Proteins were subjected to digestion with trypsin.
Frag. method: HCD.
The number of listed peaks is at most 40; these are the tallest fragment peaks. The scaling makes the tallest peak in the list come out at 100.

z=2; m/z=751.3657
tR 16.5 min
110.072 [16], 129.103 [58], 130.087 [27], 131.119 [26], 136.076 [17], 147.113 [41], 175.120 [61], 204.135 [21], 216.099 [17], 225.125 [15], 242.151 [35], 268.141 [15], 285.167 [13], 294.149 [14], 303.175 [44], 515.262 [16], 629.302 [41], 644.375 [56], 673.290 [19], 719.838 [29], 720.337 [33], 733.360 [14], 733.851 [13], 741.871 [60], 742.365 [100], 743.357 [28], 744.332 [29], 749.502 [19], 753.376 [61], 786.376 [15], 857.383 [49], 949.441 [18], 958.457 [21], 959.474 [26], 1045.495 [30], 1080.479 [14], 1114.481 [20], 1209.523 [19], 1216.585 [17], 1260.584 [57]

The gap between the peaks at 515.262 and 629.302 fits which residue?
Spacing 114.040 -> asparagine (N), residue mass 114.043.

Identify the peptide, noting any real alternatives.
IQSQSTIDNPDQR
Estimated confidence: 0.99
Alternatives: none

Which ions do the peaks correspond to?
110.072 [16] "?", 129.103 [58] "?", 130.087 [27] "?", 131.119 [26] "?", 136.076 [17] "?", 147.113 [41] "?", 175.120 [61] "y1", 204.135 [21] "?", 216.099 [17] "?", 225.125 [15] "b2-NH3", 242.151 [35] "b2", 268.141 [15] "?", 285.167 [13] "?", 294.149 [14] "?", 303.175 [44] "y2", 515.262 [16] "y4", 629.302 [41] "y5", 644.375 [56] "?", 673.290 [19] "?", 719.838 [29] "?", 720.337 [33] "?", 733.360 [14] "?", 733.851 [13] "?", 741.871 [60] "?", 742.365 [100] "precursor-H2O^2+", 743.357 [28] "?", 744.332 [29] "y6", 749.502 [19] "?", 753.376 [61] "?", 786.376 [15] "?", 857.383 [49] "?", 949.441 [18] "?", 958.457 [21] "y8", 959.474 [26] "?", 1045.495 [30] "y9", 1080.479 [14] "?", 1114.481 [20] "?", 1209.523 [19] "?", 1216.585 [17] "?", 1260.584 [57] "y11"
Another precursor seems to contribute: QRQEAEDAGEVLR, charge 2, m/z 750.87; its peaks: 285.17 is b2 | 644.38 is y6 | 857.38 is b7 | 1114.48 is b10 | 1216.59 is y11